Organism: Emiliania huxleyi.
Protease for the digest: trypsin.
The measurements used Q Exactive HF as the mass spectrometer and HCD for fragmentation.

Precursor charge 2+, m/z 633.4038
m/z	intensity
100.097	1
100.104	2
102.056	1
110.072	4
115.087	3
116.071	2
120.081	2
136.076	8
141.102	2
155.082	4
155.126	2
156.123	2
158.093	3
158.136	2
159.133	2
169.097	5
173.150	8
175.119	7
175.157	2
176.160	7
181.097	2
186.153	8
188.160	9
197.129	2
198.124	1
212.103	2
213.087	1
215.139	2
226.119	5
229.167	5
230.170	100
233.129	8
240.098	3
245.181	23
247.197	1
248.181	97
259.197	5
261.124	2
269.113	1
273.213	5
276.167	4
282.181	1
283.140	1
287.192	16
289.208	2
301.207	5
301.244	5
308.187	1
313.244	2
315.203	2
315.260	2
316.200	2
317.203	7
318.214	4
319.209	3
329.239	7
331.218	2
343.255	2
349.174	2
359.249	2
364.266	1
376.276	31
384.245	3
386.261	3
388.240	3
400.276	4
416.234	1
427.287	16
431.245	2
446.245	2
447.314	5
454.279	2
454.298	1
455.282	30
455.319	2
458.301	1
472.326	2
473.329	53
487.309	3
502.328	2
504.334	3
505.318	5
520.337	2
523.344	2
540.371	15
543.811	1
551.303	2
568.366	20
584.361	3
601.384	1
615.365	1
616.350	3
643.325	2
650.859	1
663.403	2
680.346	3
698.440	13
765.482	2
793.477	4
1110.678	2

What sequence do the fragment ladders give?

Given a precursor m/z of 633.4038 and a charge of 2+, the neutral mass equals 1264.793 Da.

y series read C-terminus first; origin at water plus a proton (19.018):
y1 376.276: +357.258 = K(+229.16)
y2 473.329: +97.053 = P
y3 601.384: +128.055 = Q
y4 698.440: +97.056 = P
Going from the last y ion to the whole peptide (MH+): 567.36 = a gap, not read here

We read the b series from the N-terminus, starting from a proton (1.007):
b1 287.192: +286.185 = G with the terminal +229.16
b2 384.245: +97.053 = P
b3 455.282: +71.037 = A
b4 568.366: +113.084 = L/I
b6 793.477: +225.111 = tentatively P + Q, order unknown
Remainder from the last b ion to MH+ minus water: 454.31 = tentatively K(+229.16) + P, order unknown

Answer: the peptide is (+229.16)-GPALPQPK(+229.16), with calculated mass 1264.791 Da. The ladders do not distinguish L from I.

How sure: 99%
Peaks accounted for:
* 230.170 = cleaved tag
* 259.197 = a1
* 282.181 = PAL internal
* 287.192 = b1
* 359.249 = y1-17
* 376.276 = y1
* 384.245 = b2
* 427.287 = a3
* 455.282 = b3
* 455.319 = y2-18
* 473.329 = y2
* 540.371 = a4
* 568.366 = b4
* 584.361 = y3-17
* 601.384 = y3
* 698.440 = y4
* 765.482 = a6
* 793.477 = b6